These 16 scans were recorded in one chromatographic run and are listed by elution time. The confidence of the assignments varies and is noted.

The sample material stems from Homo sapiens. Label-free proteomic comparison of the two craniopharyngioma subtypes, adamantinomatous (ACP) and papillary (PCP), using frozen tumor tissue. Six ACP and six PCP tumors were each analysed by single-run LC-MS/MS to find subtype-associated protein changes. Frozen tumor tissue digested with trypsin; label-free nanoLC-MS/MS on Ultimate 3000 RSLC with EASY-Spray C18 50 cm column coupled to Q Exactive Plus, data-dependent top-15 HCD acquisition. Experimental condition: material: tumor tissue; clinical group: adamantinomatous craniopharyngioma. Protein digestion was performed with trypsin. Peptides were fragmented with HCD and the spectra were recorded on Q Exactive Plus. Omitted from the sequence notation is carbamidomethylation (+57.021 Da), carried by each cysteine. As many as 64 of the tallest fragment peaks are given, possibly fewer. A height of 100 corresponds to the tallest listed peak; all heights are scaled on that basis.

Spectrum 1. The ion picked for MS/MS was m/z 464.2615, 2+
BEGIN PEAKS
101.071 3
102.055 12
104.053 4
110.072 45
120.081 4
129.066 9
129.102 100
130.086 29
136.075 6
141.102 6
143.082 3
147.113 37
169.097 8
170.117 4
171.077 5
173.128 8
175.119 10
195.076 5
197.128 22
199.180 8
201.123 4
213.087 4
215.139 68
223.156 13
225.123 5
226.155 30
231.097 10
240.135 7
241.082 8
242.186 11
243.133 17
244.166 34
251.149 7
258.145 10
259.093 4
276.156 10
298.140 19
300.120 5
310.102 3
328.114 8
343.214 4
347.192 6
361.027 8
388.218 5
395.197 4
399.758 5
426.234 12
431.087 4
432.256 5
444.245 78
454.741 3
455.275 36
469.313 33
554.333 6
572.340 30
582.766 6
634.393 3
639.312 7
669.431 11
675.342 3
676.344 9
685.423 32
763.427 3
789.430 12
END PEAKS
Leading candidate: EESLPKPK
Certainty: very high
Modified residues: none
Error: +1.2 ppm
Bonds covered: 4 of 7
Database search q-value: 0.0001
Matched peaks: 102.055 a1, 129.102 y1-H2O, 130.086 y1-NH3, 147.113 y1, 226.155 y2-H2O, 231.097 a2, 241.082 b2-H2O, 244.166 y2, 259.093 b2, 328.114 b3-H2O, 469.313 y4, 669.431 y6
Looks chimeric with: EIIKPAEK [z=2] - 243.133 b2, 276.156 y2, 347.192 y3, 444.245 y4, 572.340 y5, 685.423 y6

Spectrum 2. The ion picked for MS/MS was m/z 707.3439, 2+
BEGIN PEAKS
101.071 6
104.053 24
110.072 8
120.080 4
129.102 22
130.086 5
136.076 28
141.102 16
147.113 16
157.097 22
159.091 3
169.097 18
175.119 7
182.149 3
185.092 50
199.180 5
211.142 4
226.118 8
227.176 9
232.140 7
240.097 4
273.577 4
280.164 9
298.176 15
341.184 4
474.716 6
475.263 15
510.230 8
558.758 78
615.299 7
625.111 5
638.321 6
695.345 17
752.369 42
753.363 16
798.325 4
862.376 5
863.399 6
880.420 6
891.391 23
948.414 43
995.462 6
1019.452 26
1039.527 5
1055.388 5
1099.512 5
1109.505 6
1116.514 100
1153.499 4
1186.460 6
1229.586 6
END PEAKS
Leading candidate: SPLPAGPSSCTSPR
Certainty: high
Modified residues: only the fixed ones
Error: +1.0 ppm
Bonds covered: 6 of 13
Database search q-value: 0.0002
Matched peaks: 141.102 internal PA-CO, 157.097 a2, 169.097 internal PA, 175.119 y1, 185.092 b2, 211.142 internal PL, 226.118 internal PAG, 280.164 b3-H2O, 298.176 b3, 474.716 y9++, 510.230 y10++, 558.758 y11++, 615.299 y12++, 891.391 y8, 948.414 y9, 1019.452 y10, 1116.514 y11, 1229.586 y12

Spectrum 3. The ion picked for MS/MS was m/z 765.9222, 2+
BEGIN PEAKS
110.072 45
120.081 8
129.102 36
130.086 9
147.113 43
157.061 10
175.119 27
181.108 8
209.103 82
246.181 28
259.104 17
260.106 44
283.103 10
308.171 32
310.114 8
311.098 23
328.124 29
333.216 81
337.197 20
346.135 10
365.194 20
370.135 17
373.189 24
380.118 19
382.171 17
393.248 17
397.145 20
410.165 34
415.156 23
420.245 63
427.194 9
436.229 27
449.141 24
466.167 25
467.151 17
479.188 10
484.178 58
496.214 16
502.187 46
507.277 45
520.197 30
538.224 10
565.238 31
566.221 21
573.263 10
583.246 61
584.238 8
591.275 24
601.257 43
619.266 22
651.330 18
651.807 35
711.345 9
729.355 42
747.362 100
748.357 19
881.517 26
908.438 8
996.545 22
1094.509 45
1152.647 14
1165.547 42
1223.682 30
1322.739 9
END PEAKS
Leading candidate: AHVAGVDGPPASVVVR
Certainty: high
Modified residues: none
Error: -1.0 ppm
Bonds covered: 6 of 15
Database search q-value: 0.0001
Matched peaks: 110.072 imm(H), 175.119 y1, 181.108 a2, 209.103 b2, 308.171 b3, 436.229 b5, 881.517 y9, 996.545 y10, 1223.682 y13, 1322.739 y14

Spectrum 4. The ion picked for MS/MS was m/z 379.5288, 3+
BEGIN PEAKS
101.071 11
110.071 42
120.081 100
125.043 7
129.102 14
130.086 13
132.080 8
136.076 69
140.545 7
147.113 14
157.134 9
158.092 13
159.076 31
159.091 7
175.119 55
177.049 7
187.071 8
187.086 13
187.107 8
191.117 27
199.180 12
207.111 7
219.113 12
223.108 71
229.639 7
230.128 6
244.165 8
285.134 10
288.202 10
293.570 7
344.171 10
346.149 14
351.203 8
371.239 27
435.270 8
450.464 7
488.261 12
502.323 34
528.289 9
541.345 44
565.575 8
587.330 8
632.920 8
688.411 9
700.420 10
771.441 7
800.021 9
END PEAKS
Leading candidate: SYDALVHFGK
Certainty: high
Modified residues: none
Error: -1.4 ppm
Bonds covered: 5 of 9
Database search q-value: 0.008
Matched peaks: 110.071 imm(H), 120.081 imm(F), 129.102 y1-H2O, 130.086 y1-NH3, 136.076 imm(Y), 147.113 y1, 159.076 internal DA-CO, 187.071 internal DA, 187.107 y2-NH3, 223.108 a2, 285.134 internal HF, 351.203 y3, 488.261 y4, 587.330 y5, 700.420 y6

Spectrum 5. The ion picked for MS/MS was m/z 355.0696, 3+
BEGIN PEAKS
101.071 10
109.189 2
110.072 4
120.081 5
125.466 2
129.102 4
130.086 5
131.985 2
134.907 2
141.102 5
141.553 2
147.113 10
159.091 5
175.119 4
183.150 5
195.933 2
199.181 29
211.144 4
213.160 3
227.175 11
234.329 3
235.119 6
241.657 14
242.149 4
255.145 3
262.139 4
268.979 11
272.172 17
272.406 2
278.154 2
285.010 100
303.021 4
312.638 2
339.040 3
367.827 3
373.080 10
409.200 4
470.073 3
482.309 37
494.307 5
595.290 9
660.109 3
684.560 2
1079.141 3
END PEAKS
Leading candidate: no confident match

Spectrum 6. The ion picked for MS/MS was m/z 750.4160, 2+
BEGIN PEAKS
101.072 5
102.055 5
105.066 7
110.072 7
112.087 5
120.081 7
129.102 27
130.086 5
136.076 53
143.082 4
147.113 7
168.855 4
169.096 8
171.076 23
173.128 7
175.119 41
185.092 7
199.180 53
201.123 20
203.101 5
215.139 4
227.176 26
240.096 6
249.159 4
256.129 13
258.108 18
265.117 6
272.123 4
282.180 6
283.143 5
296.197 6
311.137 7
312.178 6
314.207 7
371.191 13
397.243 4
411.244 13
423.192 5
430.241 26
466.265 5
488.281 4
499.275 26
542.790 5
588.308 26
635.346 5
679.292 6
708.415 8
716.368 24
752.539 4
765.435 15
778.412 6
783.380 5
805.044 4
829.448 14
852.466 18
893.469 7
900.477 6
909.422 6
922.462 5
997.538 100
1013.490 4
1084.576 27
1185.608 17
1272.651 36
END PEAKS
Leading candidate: no confident match

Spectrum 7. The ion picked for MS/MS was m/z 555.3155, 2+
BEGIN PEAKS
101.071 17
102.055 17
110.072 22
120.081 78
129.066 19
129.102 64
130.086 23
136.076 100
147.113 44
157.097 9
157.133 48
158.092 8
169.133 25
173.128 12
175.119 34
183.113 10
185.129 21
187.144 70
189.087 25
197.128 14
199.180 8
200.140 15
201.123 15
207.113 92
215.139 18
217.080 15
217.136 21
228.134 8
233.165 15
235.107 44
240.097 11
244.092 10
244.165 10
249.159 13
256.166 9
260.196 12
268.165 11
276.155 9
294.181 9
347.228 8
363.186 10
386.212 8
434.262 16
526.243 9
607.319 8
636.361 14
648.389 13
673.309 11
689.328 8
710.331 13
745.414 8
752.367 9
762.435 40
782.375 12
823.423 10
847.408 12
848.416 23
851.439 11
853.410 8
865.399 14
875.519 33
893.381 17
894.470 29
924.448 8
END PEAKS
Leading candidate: AYINTISSLK
Certainty: very high
Modified residues: none
Error: +3.3 ppm
Bonds covered: 7 of 9
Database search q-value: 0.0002
Matched peaks: 129.102 y1-H2O, 130.086 y1-NH3, 136.076 imm(Y), 147.113 y1, 207.113 a2, 235.107 b2, 260.196 y2, 347.228 y3, 434.262 y4, 648.389 y6, 745.414 y7-NH3, 762.435 y7, 875.519 y8

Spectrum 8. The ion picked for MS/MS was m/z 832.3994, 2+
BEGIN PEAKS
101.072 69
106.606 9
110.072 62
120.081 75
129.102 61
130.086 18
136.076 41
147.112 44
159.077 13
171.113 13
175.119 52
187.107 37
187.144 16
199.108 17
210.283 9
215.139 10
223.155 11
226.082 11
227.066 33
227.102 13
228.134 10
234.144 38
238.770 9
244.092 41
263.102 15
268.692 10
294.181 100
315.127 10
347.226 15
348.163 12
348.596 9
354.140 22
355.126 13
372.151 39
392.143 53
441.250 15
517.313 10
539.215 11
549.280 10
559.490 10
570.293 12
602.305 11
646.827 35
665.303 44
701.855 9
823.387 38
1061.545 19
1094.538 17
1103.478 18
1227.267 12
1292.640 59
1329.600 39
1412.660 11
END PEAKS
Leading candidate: QDQPTFDNSGNILSK
Certainty: high
Modified residues: none
Error: -0.4 ppm
Bonds covered: 6 of 14
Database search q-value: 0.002
Matched peaks: 101.072 a1, 120.081 imm(F), 129.102 y1-H2O, 130.086 y1-NH3, 147.112 y1, 171.113 internal PT-CO, 199.108 internal PT, 226.082 b2-H2O, 227.066 b2-NH3, 228.134 internal NI, 234.144 y2, 244.092 b2, 263.102 internal FD, 347.226 y3, 354.140 b3-H2O, 355.126 b3-NH3, 372.151 b3, 646.827 y12++, 701.855 y13-H2O++, 823.387 p-H2O++, 1094.538 y10, 1292.640 y12, 1412.660 b13-H2O

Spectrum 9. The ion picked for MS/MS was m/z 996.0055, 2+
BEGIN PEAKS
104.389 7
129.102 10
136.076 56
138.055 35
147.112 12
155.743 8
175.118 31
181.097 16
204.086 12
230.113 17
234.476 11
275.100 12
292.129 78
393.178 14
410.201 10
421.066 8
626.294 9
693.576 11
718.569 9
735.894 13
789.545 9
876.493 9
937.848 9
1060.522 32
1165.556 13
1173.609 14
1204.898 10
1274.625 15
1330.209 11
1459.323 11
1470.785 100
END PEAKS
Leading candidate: YQTQPVTLGEVEQVQSGK
Certainty: high
Modified residues: none
Error: -2.2 ppm
Bonds covered: 6 of 17
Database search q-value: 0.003
Matched peaks: 129.102 y1-H2O, 136.076 imm(Y), 147.112 y1, 230.113 internal QT, 275.100 b2-NH3, 292.129 b2, 393.178 b3, 735.894 y14++, 1060.522 y10, 1173.609 y11, 1470.785 y14

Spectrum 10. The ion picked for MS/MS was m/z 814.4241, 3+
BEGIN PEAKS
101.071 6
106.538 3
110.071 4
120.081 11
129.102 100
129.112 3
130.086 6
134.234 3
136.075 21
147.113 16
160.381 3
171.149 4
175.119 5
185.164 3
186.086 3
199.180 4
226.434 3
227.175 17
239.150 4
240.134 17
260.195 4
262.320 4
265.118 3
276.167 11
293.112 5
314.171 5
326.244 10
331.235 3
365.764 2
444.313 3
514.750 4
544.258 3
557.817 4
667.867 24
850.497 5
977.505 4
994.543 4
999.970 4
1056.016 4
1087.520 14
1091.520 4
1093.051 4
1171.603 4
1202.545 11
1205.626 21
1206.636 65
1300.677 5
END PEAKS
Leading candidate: KQCANLQNAIADAEQRGELALK
Certainty: high
Modified residues: only the fixed ones
Error: +0.5 ppm
Bonds covered: 9 of 21
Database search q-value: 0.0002
Matched peaks: 101.071 imm(Q), 120.081 b2-H2O++, 129.102 y1-H2O, 129.112 imm(R), 130.086 y1-NH3, 147.113 y1, 239.150 b2-H2O, 240.134 b2-NH3, 260.195 y2, 331.235 y3, 444.313 y4, 514.750 b9++, 557.817 y10++, 977.505 y18++, 1056.016 b19++, 1091.520 b20++, 1093.051 y20++, 1300.677 y12

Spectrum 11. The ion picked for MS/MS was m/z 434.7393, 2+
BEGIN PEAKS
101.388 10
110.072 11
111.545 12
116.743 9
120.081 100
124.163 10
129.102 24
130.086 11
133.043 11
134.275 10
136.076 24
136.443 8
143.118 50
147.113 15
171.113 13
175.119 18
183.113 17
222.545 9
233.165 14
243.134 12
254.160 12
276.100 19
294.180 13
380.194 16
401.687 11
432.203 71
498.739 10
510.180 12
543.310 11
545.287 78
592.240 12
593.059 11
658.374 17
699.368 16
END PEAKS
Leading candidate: unassigned

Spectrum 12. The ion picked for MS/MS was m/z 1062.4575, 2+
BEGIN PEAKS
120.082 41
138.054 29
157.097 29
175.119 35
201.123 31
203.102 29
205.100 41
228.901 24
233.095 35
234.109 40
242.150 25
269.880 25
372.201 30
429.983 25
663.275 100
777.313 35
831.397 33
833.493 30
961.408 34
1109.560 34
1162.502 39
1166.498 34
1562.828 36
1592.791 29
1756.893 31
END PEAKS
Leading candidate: unassigned

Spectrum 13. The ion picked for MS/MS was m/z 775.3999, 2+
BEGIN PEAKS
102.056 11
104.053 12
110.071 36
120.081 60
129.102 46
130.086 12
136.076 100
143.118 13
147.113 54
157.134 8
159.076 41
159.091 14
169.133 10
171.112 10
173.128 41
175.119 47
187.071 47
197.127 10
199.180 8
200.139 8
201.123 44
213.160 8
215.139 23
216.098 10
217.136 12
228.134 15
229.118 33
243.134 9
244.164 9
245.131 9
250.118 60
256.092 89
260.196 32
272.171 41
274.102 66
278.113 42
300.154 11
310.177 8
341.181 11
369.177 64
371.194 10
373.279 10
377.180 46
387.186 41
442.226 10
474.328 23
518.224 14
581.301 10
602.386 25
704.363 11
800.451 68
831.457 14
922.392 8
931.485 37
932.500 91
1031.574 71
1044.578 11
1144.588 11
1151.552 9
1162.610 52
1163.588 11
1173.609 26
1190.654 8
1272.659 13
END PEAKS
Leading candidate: NYVEIMPSVAEGIK
Certainty: very high
Modified residues: none
Error: -0.3 ppm
Bonds covered: 7 of 13
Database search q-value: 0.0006
Matched peaks: 102.056 imm(E), 104.053 imm(M), 129.102 y1-H2O, 130.086 y1-NH3, 136.076 imm(Y), 147.113 y1, 250.118 a2, 260.196 y2, 278.113 b2, 300.154 internal VAE, 371.194 internal AEGI, 377.180 b3, 800.451 y8, 931.485 y9, 1044.578 y10, 1173.609 y11
Looks chimeric with: DASLMVTNDGATILK [z=2] - 187.071 b2, 274.102 b3, 373.279 y3, 387.186 b4, 474.328 y4, 518.224 b5, 602.386 y6, 831.457 y8, 932.500 y9, 1031.574 y10, 1162.610 y11

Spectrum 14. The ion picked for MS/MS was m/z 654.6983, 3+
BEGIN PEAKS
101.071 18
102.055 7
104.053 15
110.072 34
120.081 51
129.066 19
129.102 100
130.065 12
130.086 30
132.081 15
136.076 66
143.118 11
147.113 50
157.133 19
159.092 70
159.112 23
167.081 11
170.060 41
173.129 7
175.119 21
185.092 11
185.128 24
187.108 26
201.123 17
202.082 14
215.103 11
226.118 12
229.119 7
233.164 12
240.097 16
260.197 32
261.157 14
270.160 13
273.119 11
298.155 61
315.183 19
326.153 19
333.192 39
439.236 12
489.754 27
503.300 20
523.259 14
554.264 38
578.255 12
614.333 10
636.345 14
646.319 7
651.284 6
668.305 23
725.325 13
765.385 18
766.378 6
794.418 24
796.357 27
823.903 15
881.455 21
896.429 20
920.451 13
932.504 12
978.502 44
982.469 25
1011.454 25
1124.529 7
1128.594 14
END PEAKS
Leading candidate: VSGQILHVGGLFHLEDIK
Certainty: high
Modified residues: none
Error: -0.2 ppm
Bonds covered: 5 of 17
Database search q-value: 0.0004
Matched peaks: 101.071 imm(Q), 102.055 imm(E), 110.072 imm(H), 120.081 imm(F), 129.102 y1-H2O, 130.086 y1-NH3, 147.113 y1, 159.112 a2, 187.108 b2, 226.118 b3-H2O, 260.197 y2, 614.333 y11++, 1128.594 y10

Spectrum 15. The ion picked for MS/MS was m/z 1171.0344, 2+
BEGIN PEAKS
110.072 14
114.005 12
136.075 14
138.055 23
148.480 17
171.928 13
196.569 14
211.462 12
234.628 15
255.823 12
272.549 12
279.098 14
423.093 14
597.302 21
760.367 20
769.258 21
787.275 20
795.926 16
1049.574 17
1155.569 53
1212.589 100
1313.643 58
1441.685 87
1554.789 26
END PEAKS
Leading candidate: DYTEDYIQTGPGQLYAYSTR
Certainty: high
Modified residues: none
Error: -0.2 ppm
Bonds covered: 8 of 19
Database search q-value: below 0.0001
Matched peaks: 136.075 imm(Y), 279.098 b2, 597.302 y5, 760.367 y6, 769.258 b6-H2O, 787.275 b6, 1155.569 y10, 1212.589 y11, 1313.643 y12, 1441.685 y13, 1554.789 y14

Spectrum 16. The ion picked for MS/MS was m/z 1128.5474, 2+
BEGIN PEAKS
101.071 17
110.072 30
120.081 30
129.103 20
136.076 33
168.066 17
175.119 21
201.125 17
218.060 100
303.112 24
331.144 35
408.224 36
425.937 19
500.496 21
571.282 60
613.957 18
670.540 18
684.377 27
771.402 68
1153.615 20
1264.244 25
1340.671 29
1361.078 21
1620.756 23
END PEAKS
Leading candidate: GCIELDDLNENVLSLYNFK
Certainty: high
Modified residues: only the fixed ones
Error: +1.0 ppm
Bonds covered: 7 of 18
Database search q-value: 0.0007
Matched peaks: 120.081 imm(F), 129.103 y1-H2O, 136.076 imm(Y), 201.125 internal LS, 218.060 b2, 331.144 b3, 408.224 y3, 571.282 y4, 684.377 y5, 771.402 y6, 1340.671 y11